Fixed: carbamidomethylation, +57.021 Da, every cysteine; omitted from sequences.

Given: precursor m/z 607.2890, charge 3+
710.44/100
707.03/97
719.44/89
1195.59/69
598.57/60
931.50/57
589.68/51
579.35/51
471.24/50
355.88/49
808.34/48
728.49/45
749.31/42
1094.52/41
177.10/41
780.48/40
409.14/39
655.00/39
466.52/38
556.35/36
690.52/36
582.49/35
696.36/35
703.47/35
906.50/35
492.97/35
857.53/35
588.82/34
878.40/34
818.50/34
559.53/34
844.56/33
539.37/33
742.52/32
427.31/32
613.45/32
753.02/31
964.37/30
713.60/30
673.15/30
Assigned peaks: 471.24 [y4]; 844.56 [y7 +DEE]; 931.50 [y8 +S]; 466.52 [y8++]; 1094.52 [y9 +Y]; 1195.59 [y10 +T]; 598.57 [y10++]; 655.00 [y11++ +I]; 728.49 [y12++ +F]; 808.34 [y13++ +C]; 177.10 [a2]
Peptide call: GFCFITYSDEEPVKK - firm
PTMs: only the fixed ones; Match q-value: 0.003; Source protein: Heterogeneous nuclear ribonucleoprotein D-like (HNRNPDL, A0A6J0UFC2); Taxon: Pogona vitticeps; Precursor neutral mass: 1818.845 Da; Order taken from the database: G1-F2, D9-E11, P12-K15

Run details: Organism: Pogona vitticeps. Protein digestion was performed with trypsin. The data come from Orbitrap Fusion Lumos. The fragment scans are low resolution (about ±0.5 m/z).